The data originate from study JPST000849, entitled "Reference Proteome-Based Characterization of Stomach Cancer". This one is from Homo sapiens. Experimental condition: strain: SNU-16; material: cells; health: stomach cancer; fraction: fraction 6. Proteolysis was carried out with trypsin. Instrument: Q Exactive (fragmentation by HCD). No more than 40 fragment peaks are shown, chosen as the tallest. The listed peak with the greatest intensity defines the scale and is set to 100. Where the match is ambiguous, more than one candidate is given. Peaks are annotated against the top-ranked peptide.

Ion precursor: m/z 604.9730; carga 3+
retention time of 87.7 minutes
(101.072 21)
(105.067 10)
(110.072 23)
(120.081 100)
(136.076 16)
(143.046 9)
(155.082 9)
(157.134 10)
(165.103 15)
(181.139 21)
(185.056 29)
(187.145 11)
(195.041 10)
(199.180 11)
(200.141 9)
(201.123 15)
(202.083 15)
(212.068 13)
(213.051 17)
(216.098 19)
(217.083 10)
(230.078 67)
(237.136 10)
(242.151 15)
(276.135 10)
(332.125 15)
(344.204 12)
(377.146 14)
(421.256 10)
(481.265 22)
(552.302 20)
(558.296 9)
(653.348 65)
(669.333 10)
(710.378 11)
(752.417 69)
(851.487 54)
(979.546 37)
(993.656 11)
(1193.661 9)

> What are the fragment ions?
| m/z | ion |
|---|---|
| 181.139 | y1 |
| 344.204 | y2 |
| 481.265 | y3 |
| 552.302 | y4 |
| 653.348 | y5 |
| 752.417 | y6 |
| 851.487 | y7 |
| 979.546 | y8 |
| 1193.661 | y10 |
| 230.078 | b2 |
| 377.146 | b3 |
| 710.378 | y12-NH3^2 |
| 212.068 | b2-H2O |
| 213.051 | b2-NH3 |
| 202.083 | a2 |
| 201.123 | VT internal |
| 217.083 | DT internal |
| 242.151 | LQ internal |
| 276.135 | FQ internal |
| 101.072 | imm Q |
| 110.072 | imm H |
| 120.081 | imm F |
| 136.076 | imm Y |

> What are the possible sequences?
DNFQDTLQVVTAHYR(+6.02)
Reliability: 0.99

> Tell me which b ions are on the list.
b2 and b3.